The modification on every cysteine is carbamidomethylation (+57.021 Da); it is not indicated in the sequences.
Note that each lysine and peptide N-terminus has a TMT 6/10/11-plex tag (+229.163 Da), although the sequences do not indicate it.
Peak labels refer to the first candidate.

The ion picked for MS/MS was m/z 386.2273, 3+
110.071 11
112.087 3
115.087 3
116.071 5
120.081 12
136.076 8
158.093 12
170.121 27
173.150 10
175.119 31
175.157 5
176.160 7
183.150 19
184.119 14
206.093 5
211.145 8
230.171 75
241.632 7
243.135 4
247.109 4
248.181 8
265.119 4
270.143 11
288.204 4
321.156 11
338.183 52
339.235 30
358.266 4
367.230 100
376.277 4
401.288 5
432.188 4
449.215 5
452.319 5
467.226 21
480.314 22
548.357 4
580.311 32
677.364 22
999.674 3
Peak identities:
* 175.119 = y1
* 338.183 = y2
* 467.226 = y3
* 580.311 = y4
* 677.364 = y5
* 367.230 = b1
* 184.119 = b1++
* 480.314 = b2
* 158.093 = y1-NH3
* 321.156 = y2-NH3
* 449.215 = y3-H2O
* 339.235 = a1
* 452.319 = a2
* 183.150 = int LP-CO
* 211.145 = int LP
* 243.135 = int LE
* 110.071 = H immonium
* 112.087 = R-NH3 immonium
* 136.076 = Y immonium
* 230.171 = intact tag
First choice: HLPLEYR
Confidence: confident
PTMs: only the fixed ones | Precursor mass error: -0.2 ppm | Backbone bonds with an ion: 6 of 6 | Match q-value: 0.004 | Protein's organism: Homo sapiens | Neutral mass: 1155.660 Da | Order taken from the database: none

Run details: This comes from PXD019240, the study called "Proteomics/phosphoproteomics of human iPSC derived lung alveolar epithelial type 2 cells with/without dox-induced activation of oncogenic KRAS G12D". Biological source: Homo sapiens. The protease here was trypsin. Instrument used: Q Exactive HF-X. Fragment m/z values are singly charged equivalents where a charge could be assigned, and as recorded otherwise.